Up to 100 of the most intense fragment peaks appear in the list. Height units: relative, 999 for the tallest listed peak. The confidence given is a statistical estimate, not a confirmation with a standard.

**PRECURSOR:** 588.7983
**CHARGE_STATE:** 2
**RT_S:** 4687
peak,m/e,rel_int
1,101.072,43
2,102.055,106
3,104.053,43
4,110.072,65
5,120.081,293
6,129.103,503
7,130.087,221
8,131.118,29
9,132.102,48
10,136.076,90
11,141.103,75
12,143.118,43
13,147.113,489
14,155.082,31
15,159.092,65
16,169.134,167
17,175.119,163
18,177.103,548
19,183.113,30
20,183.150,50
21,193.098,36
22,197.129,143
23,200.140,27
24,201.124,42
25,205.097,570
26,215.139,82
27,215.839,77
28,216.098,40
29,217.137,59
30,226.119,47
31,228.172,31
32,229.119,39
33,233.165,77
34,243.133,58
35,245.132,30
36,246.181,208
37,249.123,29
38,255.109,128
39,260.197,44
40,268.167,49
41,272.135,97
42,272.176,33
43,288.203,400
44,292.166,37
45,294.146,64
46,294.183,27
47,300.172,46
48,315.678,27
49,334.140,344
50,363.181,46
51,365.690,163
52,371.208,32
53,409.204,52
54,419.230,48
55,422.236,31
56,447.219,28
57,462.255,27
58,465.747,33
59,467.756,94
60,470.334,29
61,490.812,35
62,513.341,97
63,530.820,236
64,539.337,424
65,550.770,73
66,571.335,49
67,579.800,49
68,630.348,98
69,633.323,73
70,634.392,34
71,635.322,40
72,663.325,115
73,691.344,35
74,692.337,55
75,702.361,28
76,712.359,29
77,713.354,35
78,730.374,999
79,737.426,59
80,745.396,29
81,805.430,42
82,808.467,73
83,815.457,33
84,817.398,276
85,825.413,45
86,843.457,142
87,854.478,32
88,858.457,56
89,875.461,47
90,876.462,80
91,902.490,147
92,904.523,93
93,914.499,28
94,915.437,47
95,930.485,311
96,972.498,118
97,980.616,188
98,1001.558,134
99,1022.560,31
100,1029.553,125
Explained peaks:
* 730.37 = y6
* 205.10 = b2
* 177.10 = a2
* 334.14 = b3
* 120.08 = F immonium
* 175.12 = y1
* 365.69 = y6++
* 843.46 = y7
* 972.50 = y8
* 102.06 = E immonium
* 633.32 = y5
* 419.23 = a4
* 713.35 = y6-NH3
* 422.24 = y7++
* 712.36 = y6-H2O
* 447.22 = b4
Candidate peptides:
* GFELPSEIER | 98%
Chemical formula: C52H81N13O18
Mass error: -0.2 ppm
Protein: Protein FAM3B (Fam3b, Q9D309)
Location: 195-204
Organism: Mus musculus
Neutral mass: 1175.582 Da
Order not fixed by the main ion series: G1-F2, S6-E9
Probably mixed in: DRPFFPGLVK/2 at m/z 588.33, with y1 147.11, y2 246.18, b2 272.14, y5 513.34, b5 663.33, b7 817.40, y8 904.52, b8 930.49, b9 1029.55

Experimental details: The sample material stems from Mus musculus. The sample: genotype: wild type; health: healthy. The protein sample was treated with trypsin for digestion. The fragmentation method was HCD, and the measurements were made on Q Exactive HF-X.